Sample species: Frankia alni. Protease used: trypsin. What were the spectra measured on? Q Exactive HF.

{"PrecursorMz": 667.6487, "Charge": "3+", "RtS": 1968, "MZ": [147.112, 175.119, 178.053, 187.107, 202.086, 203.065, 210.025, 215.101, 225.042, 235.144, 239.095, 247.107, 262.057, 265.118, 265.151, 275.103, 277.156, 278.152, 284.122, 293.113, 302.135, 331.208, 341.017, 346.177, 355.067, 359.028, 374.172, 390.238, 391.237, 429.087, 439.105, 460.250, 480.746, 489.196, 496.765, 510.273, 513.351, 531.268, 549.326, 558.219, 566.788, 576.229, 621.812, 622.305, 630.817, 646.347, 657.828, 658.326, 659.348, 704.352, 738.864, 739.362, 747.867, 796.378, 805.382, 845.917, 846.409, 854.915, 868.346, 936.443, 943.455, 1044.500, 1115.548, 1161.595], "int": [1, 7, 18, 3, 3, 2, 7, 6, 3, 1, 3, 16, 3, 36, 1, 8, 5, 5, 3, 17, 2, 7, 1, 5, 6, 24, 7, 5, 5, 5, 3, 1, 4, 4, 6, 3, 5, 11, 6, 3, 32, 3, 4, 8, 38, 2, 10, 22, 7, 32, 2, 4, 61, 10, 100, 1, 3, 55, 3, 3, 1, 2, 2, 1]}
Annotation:
| m/z | ion |
|---|---|
| 175.119 | y1 |
| 187.107 | internal-VD-CO |
| 203.065 | internal-DS |
| 215.101 | internal-VD |
| 265.118 | a2 |
| 275.103 | b2-H2O |
| 284.122 | internal-VDS-H2O |
| 293.113 | b2 |
| 302.135 | internal-VDS |
| 331.208 | y3 |
| 374.172 | b3-H2O |
| 460.250 | y4 |
| 480.746 | y9 2+ |
| 489.196 | b4-H2O |
| 531.268 | y10 2+ |
| 566.788 | y11 2+ |
| 576.229 | b5-H2O |
| 621.812 | y12-H2O 2+ |
| 622.305 | y12-NH3 2+ |
| 630.817 | y12 2+ |
| 704.352 | y13 2+ |
| 738.864 | y14-H2O 2+ |
| 747.867 | y14 2+ |
| 796.378 | y15-H2O 2+ |
| 805.382 | y15 2+ |
| 845.917 | y16-H2O 2+ |
| 846.409 | y16-NH3 2+ |
| 854.915 | y16 2+ |
| 936.443 | y17 2+ |
| 943.455 | y9-NH3 |
| 1044.500 | y10-NH3 |
| 1115.548 | y11-NH3 |
Potential peptides:
1) EYVDSFQATSAGREEVGR, 99%
Elemental formula: C84H129N25O32
Error: +0.4 ppm
Matched intensity: 71%
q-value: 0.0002
From protein: ATP synthase subunit alpha (atpA, Q0RDB2)
Measured neutral mass: 1999.924 Da